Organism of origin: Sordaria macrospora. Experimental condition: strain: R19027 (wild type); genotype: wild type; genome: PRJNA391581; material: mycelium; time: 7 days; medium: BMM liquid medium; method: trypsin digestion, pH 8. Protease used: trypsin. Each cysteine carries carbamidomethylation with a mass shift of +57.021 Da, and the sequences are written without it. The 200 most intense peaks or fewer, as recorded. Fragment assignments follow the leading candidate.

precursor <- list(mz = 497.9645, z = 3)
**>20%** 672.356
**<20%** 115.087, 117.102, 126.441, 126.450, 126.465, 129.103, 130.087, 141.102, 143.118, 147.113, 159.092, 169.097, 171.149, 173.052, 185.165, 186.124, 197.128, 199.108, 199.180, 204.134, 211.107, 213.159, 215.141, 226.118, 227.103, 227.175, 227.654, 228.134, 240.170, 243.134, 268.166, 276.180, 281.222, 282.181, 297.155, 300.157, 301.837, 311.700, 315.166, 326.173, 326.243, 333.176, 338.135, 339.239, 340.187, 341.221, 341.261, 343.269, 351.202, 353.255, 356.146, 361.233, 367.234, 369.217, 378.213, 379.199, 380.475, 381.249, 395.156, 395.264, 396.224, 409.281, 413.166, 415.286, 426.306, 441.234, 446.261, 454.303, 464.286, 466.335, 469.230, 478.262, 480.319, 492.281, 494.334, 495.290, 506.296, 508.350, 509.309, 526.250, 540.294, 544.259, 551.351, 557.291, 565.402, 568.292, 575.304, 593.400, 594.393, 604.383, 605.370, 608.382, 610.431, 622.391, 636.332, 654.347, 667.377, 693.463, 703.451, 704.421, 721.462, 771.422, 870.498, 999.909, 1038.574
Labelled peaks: y1 +K 147.113 | y2 +G 204.134 | y3 +E 333.176 | y4 +I 446.261 | y5 +E 575.304 | y6 +P 672.356 | y7 +V 771.422 | y8 +V 870.498 | y10 +PA 1038.574 | b2 +IL 227.175 | b3 +V 326.243 | b4 +Q 454.303 | b5 +P 551.351 | b6 +A 622.391 | b7 +V 721.462 | y1-H2O 129.103 | y1-NH3 130.087 | y2-H2O 186.124 | y3-H2O 315.166 | y5-H2O 557.291 | y6-H2O 654.347 | b6-H2O 604.383 | b6-NH3 605.370 | b7-H2O 703.451 | a2 199.180 | a4 426.306 | a6 594.393 | a7 693.463 | internal PA-CO 141.102 | internal PA 169.097 | internal LV-CO 185.165 | internal VP 197.128 | internal PE-CO 199.108 | internal LV 213.159 | internal EI-CO 215.141 | internal QP 226.118 | internal PE 227.103 | internal VQ 228.134 | internal EI 243.134 | internal PAV 268.166 | internal QPA 297.155 | internal IEG 300.157 | internal VPE 326.173 | internal PEI 340.187 | internal PAVV 367.234 | internal VQPA 396.224 | internal PAVVP 464.286 | internal PEIE 469.230 | internal PEIEG 526.250
Suggested sequence: ILVQPAVVPEIEGK
Probability correct: 0.99
Formula: C69H118N16O20 | Intensity explained: 80% | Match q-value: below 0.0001 | From protein: RCC1-like domain-containing protein (SMACR_00722, A0A8S9A1E7) | Protein positions: 534-547 | Protein's organism: Sordaria macrospora